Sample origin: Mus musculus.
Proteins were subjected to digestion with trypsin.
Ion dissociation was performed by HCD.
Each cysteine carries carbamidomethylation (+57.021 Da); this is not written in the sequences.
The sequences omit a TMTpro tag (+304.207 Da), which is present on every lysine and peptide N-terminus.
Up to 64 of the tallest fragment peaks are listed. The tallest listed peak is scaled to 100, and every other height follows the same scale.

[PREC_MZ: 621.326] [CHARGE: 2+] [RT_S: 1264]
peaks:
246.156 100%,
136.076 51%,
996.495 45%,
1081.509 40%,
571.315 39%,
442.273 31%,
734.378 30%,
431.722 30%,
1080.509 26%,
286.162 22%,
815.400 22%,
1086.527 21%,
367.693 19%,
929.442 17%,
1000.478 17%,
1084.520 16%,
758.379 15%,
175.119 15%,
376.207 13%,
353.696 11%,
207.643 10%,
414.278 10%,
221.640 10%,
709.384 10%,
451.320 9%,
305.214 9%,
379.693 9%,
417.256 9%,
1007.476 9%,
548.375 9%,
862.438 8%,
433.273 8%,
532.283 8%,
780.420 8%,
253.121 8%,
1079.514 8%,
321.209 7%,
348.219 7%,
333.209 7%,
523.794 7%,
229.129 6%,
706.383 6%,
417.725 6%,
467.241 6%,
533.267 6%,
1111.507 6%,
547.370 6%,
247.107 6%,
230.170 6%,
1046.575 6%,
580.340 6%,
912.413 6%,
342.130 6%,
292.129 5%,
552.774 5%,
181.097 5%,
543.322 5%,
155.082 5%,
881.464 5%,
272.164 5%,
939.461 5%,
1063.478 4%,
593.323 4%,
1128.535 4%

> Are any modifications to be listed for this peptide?
No, nothing to report.

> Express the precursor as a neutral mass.
From (m/z − 1.00728) × 2 we get 1240.637 Da.

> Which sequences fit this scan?
QFEATDAR (confident, 99%)

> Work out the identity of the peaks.
y2 at 246.156, b6 at 996.495, y1 at 175.119, b3 at 709.384, whole tag at 305.214, b1 at 433.273, b4 at 780.420, y2-NH3 at 229.129, y5 at 533.267, b2 at 580.340, b5 at 881.464